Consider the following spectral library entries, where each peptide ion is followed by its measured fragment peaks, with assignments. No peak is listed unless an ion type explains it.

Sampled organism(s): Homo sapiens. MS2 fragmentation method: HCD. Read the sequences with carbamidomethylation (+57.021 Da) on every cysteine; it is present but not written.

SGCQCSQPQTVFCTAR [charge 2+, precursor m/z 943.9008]
133.043	0.15 "Imm-C(cam)"
145.060	0.04 "b2"
175.119	0.07 "y1"
198.087	0.03 "int(SQ-H2O)"
216.097	0.02 "int(SQ)"
218.058	0.02 "int(GC)"
246.156	0.04 "y2"
277.096	0.02 "a3"
289.096	0.15 "int(CQ)"
305.091	0.14 "b3"
346.118	0.03 "int(GCQ)"
347.203	0.06 "y3"
358.118	0.04 "int(QCS-H2O)"
376.127	0.05 "int(QCS)"
415.138	0.02 "b4-H2O"
416.122	0.03 "b4-NH3"
433.149	0.14 "b4"
449.125	0.02 "int(CQC)"
504.186	0.02 "int(QCSQ)"
507.233	0.12 "y4"
576.151	0.02 "b5-NH3"
593.178	0.07 "b5"
654.302	0.26 "y5"
662.201	0.02 "b6-H2O"
680.211	0.03 "b6"
753.369	0.08 "y6"
782.852	0.02 "y13-H2O^2"
790.258	0.04 "b7-H2O"
791.245	0.03 "b7-NH3"
808.270	0.05 "b7"
854.418	0.10 "y7"
982.477	0.03 "y8"
1061.513	0.02 "y9-H2O"
1062.509	0.04 "y9-NH3"
1079.529	1.00 "y9"
1190.570	0.03 "y10-NH3"
1207.589	0.09 "y10"
1277.601	0.02 "y11-NH3"
1294.621	0.16 "y11"
1454.651	0.10 "y12"
Estimated probability: 0.99

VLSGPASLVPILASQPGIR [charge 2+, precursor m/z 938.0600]
175.119	0.11 "y1"
185.165	0.06 "a2"
197.129	0.02 "int(VP)"
199.181	0.12 "int(IL-CO)"
201.124	0.05 "int(LS)"
226.119	0.05 "int(QP)"
227.176	0.07 "int(IL)"
313.151	0.05 "int(SQP)"
369.215	0.02 "int(PASL)"
442.278	0.05 "y4"
507.295	0.03 "b6-H2O"
594.323	0.06 "b7-H2O"
612.334	0.07 "b7"
657.369	0.02 "y6"
707.406	0.04 "b8-H2O"
725.418	0.07 "b8"
728.403	0.05 "y7"
824.480	0.04 "b9"
1051.628	1.00 "y10"
1150.697	0.27 "y11"
1263.791	0.10 "y12"
1350.802	0.09 "y13"
Estimated probability: 0.99